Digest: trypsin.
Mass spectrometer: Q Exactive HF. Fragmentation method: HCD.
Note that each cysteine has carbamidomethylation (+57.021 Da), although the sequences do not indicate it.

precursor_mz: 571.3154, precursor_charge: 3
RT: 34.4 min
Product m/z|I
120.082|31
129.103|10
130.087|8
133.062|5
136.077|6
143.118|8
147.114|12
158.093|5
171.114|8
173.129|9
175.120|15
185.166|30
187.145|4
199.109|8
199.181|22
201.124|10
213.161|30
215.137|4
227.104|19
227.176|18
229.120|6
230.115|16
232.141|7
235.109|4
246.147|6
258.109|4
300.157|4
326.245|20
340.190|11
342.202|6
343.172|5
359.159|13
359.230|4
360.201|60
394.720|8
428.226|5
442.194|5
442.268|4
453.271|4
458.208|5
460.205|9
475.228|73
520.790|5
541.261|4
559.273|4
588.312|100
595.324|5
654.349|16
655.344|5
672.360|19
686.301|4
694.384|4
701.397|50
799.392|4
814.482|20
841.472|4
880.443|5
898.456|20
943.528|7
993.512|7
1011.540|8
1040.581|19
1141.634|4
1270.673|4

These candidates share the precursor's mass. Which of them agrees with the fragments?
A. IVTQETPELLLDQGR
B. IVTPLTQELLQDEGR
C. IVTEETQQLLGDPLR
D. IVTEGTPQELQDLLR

Candidate A. Count of matched b and y ions: 17 for A, 3 for B, 2 for C and 2 for D.

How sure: 99%
Ions assigned:
y1-NH3	158.09
internal TP-CO	171.11
internal VT-CO	173.13
y1	175.12
a2	185.17
internal TP	199.11
internal LL-CO	199.18
internal VT	201.12
b2	213.16
internal PE	227.10
internal LL	227.18
internal LD	229.12
internal TQ	230.12
y2	232.14
internal QE	258.11
internal PEL	340.19
internal LLD	342.20
y3-NH3	343.17
internal TQE	359.16
y3	360.20
b4	442.27
internal PELL	453.27
internal TQET	460.21
y4	475.23
y9^2+	520.79
y5	588.31
b6-H2O	654.35
b6	672.36
y6	701.40
y7	814.48
b8-H2O	880.44
b8	898.46
y8	943.53
b9	1011.54
y9	1040.58
y10	1141.63
y11	1270.67